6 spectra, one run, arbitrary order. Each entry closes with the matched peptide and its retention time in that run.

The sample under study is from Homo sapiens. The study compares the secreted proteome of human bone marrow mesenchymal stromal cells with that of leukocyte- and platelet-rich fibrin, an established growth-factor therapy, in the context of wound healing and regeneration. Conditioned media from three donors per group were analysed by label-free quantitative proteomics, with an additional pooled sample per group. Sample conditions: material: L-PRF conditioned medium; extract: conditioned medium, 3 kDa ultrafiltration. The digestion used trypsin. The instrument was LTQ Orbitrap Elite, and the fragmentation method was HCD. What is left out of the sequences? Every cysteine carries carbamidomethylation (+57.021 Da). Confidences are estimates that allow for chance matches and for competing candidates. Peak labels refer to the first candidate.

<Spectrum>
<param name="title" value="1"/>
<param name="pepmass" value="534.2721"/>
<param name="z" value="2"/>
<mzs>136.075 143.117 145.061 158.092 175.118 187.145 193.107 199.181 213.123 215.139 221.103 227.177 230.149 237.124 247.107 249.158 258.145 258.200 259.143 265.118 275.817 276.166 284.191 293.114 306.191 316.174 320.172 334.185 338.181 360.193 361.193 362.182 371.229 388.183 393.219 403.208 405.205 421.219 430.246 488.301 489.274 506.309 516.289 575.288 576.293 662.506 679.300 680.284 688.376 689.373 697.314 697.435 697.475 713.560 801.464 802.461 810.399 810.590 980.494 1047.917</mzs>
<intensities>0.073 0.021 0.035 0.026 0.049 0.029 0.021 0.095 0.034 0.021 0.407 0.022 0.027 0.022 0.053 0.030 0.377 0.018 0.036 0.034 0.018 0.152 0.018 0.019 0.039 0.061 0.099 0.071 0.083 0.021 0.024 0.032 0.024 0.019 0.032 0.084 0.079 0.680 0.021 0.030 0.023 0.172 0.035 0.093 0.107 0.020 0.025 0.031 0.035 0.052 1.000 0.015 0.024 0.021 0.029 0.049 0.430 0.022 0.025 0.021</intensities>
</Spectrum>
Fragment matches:
175.118,y1
276.166,y2
405.205,y3
697.314,y5
810.399,y6
980.494,y8
145.061,b2
258.145,b3
371.229,b4
158.092,y1-NH3
259.143,y2-NH3
388.183,y3-NH3
679.300,y5-H2O
680.284,y5-NH3
230.149,a3
199.181,int(LI-CO)
227.177,int(LI)
265.118,int(YE-CO)
293.114,int(YE)
136.075,imm(Y)
Peptide matches:
1. SGLIYEETR (99%)
Elution time: 38.7 minutes

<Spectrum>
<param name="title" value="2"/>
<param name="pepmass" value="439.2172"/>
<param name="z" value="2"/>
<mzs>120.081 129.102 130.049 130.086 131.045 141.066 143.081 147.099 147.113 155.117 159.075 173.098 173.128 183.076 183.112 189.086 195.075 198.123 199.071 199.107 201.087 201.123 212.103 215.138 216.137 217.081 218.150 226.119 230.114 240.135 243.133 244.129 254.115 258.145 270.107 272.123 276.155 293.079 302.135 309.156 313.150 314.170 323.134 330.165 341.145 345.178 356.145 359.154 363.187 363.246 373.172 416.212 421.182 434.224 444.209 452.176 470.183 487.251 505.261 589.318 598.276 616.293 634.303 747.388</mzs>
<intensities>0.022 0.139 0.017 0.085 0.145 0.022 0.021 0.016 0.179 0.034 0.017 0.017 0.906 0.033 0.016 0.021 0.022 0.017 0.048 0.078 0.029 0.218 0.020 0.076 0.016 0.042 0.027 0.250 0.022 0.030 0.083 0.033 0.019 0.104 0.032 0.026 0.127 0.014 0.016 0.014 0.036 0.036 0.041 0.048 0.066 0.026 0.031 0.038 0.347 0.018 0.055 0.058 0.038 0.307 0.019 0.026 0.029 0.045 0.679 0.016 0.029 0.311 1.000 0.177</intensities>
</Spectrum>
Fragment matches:
147.113,y1
276.155,y2
363.187,y3
434.224,y4
505.261,y5
634.303,y6
747.388,y7
131.045,b1
244.129,b2
373.172,b3
444.209,b4
129.102,y1-H2O
130.086,y1-NH3
258.145,y2-H2O
416.212,y4-H2O
487.251,y5-H2O
616.293,y6-H2O
226.119,b2-H2O
216.137,a2
345.178,a3
141.066,int(AS-H2O)
143.081,int(AA)
159.075,int(AS)
183.076,int(EA-H2O)
189.086,int(SE-CO)
199.071,int(SE-H2O)
201.087,int(EA)
212.103,int(AAS-H2O)
215.138,int(LE-CO)
217.081,int(SE)
230.114,int(AAS)
243.133,int(LE)
254.115,int(EAA-H2O)
272.123,int(EAA)
314.170,int(LEA)
359.154,int(EAAS)
Peptide matches:
1. (+43.01)-SLEAASEK (90%)
Elution time: 30.6 minutes

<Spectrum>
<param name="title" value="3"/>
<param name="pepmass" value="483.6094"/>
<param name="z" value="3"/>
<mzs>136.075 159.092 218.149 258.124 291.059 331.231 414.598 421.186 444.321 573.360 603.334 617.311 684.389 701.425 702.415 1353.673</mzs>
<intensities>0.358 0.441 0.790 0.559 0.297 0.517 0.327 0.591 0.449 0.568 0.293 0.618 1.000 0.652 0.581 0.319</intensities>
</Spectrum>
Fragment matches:
218.149,y2
331.231,y3
444.321,y4
573.360,y5
701.425,y6
258.124,b2
421.186,b3
684.389,y6-NH3
617.311,b5-H2O
136.075,imm(Y)
159.092,imm(W)
Peptide matches:
1. WAYLTIQELLAK (99%)
Elution time: 143.1 minutes

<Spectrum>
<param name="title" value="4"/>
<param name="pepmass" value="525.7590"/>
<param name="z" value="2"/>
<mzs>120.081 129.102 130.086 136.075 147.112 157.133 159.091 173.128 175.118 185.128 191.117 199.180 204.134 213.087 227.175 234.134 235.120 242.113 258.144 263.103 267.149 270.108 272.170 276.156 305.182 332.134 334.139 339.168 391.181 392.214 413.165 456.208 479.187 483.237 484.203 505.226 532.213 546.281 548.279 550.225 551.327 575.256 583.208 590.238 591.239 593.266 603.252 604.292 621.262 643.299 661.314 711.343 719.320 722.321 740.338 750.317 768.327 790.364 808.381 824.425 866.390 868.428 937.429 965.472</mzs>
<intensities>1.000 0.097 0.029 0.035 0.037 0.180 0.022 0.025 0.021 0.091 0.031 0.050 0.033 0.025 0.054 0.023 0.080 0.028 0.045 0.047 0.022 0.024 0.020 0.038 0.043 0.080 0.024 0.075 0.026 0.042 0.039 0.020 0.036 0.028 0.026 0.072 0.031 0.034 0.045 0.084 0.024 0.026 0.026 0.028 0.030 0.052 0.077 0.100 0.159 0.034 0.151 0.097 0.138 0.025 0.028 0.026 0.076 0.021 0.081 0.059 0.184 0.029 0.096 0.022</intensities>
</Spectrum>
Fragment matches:
147.112,y1
276.156,y2
391.181,y3
505.226,y4
604.292,y5
719.320,y6
866.390,y7
937.429,y8
185.128,b2
129.102,y1-H2O
130.086,y1-NH3
258.144,y2-H2O
643.299,b6-NH3
157.133,a2
263.103,int(FD)
334.139,int(AFD)
120.081,imm(F)
Peptide matches:
1. LAFDVNDEK (99%)
Elution time: 47.5 minutes

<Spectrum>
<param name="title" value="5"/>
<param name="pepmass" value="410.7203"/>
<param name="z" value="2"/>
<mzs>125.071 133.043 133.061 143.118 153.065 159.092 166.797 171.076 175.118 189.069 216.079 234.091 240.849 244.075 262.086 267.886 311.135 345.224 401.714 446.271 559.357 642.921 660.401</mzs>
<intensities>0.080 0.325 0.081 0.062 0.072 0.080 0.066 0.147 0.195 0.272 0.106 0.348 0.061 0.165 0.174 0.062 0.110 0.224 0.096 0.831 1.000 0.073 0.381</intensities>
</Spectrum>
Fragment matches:
175.118,y1
345.224,y3
446.271,y4
559.357,y5
660.401,y6
262.086,b2
244.075,b2-H2O
133.043,a1
234.091,a2
401.714,precursor-H2O++
Peptide matches:
1. CTLTGLR (99%)
Elution time: 31.5 minutes

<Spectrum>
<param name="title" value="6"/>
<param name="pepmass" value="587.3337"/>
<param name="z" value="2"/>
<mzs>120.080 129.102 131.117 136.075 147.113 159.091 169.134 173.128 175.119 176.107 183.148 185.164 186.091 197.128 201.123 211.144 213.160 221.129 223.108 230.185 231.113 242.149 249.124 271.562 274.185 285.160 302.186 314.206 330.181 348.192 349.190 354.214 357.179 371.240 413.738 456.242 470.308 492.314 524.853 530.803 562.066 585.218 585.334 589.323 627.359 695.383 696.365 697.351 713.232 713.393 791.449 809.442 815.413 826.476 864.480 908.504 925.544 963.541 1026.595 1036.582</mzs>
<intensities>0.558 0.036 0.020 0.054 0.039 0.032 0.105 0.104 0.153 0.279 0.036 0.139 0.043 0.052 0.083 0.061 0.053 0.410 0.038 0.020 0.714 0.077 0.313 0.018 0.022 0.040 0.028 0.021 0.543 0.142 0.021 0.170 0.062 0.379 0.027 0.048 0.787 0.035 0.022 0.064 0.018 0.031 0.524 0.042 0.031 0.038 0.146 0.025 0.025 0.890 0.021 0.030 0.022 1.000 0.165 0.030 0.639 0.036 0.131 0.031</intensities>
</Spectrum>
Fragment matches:
175.119,y1
274.185,y2
371.240,y3
470.308,y4
585.334,y5
713.393,y6
826.476,y7
413.738,y7++
925.544,y8
1026.595,y9
249.124,b2
348.192,b3
354.214,y3-NH3
695.383,y6-H2O
696.365,y6-NH3
231.113,b2-H2O
330.181,b3-H2O
221.129,a2
169.134,int(VP-CO)
173.128,int(TV-CO)
185.164,int(VL-CO)
197.128,int(VP)
201.123,int(TV)
213.160,int(VL)
242.149,int(LQ)
314.206,int(TVL)
357.179,int(LQD)
456.242,int(VLQD)
120.080,imm(F)
Peptide matches:
1. FTVLQDVPVR (99%)
Elution time: 82.0 minutes